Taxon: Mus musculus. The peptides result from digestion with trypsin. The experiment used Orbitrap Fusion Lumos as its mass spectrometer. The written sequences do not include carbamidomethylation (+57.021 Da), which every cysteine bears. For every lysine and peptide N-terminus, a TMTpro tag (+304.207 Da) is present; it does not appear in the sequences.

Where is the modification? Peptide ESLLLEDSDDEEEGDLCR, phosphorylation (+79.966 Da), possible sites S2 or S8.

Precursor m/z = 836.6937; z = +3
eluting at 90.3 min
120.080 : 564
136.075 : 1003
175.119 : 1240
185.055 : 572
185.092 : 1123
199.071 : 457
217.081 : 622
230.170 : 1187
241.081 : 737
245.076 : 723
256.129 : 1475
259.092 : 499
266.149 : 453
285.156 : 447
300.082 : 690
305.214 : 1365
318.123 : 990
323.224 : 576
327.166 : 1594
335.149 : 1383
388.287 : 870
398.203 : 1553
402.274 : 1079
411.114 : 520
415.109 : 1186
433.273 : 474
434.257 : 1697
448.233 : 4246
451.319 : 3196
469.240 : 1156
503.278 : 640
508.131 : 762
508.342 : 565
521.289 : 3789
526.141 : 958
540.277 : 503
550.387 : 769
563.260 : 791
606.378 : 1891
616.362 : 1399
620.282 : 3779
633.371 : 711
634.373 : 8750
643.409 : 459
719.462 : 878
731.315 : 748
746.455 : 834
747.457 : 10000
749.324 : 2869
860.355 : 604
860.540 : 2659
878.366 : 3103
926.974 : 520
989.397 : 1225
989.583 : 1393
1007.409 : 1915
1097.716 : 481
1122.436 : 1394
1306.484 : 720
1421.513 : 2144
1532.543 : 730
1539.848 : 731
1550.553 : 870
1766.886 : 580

S8 fits b2 at 521.289, b3 at 634.373 and b4 at 747.457; the alternative, S2, fails to. The modification lies on S8, hence ESLLLEDS[+79.9663]DDEEEGDLCR.

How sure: very strong
Fragment matches: 175.119 = y1, 335.149 = y2, 448.233 = y3, 563.260 = y4, 620.282 = y5, 749.324 = y6, 878.366 = y7, 1007.409 = y8, 1122.436 = y9, 434.257 = b1, 521.289 = b2, 634.373 = b3, 747.457 = b4, 860.540 = b5, 989.583 = b6, 318.123 = y2-17, 731.315 = y6-18, 860.355 = y7-18, 989.397 = y8-18, 1306.484 = y11-98, 1421.513 = y12-98, 1550.553 = y13-98, 503.278 = b2-18, 616.362 = b3-18, 606.378 = a3, 719.462 = a4, 217.081 = internal ED-28, 241.081 = internal EE-18, 245.076 = internal ED, 259.092 = internal EE, 305.214 = cleaved tag